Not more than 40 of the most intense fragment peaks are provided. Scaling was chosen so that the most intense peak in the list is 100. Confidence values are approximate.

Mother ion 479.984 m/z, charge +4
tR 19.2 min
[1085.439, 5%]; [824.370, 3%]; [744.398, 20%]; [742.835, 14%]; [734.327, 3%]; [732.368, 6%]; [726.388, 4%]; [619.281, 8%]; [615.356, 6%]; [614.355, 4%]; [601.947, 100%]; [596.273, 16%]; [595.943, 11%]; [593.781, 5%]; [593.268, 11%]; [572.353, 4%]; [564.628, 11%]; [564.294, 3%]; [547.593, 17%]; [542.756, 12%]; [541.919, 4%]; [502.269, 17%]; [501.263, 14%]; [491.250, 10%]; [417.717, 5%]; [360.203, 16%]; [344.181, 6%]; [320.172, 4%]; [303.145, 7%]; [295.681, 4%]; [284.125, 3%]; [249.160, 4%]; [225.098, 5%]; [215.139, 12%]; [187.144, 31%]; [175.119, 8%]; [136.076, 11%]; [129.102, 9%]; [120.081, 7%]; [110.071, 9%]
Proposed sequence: IYRPSDTCFDEMKRR
Chance of being right: 0.99
Other candidates: nothing close
Chemical formula: C81H129N25O25S2
Monoisotopic mass: 1915.9033 Da
Protein: Histidinol dehydrogenase (Amuc_1714, B2UMH6)
Protein positions: 3-17
Organism: Akkermansia muciniphila
Ions assigned: 175.119 y1+ | 295.681 y4++ | 360.203 y5++ | 417.717 y6++ | 491.250 y7++ | 542.756 y8++ | 742.835 y12++ | 547.593 y13+++ | 601.947 y14+++ | 732.368 b6+ | 734.327 y12-NH3++ | 249.160 a2+ | 320.172 internal YR | 120.081 immonium F | 136.076 immonium Y

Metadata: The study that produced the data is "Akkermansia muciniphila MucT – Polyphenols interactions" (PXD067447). The sample comes from Akkermansia muciniphila ATCC BAA-835. The study examines how the gut bacterium Akkermansia muciniphila MucT adapts at the proteome level to dietary proanthocyanidins, with attention to iron acquisition and xenosiderophore uptake. Cultures were grown in basal medium with cranberry PACs, grape skin PACs, urolithin A or a vehicle control, in triplicate, and harvested after 12 and 21 hours. Experimental condition: strain: MucT (ATCC BAA-835); material: cells; medium: basal medium; treatment: vehicle control; time: 21 h. The protease used was trypsin. MS instrument: Orbitrap Exploris 480 | fragmentation: HCD.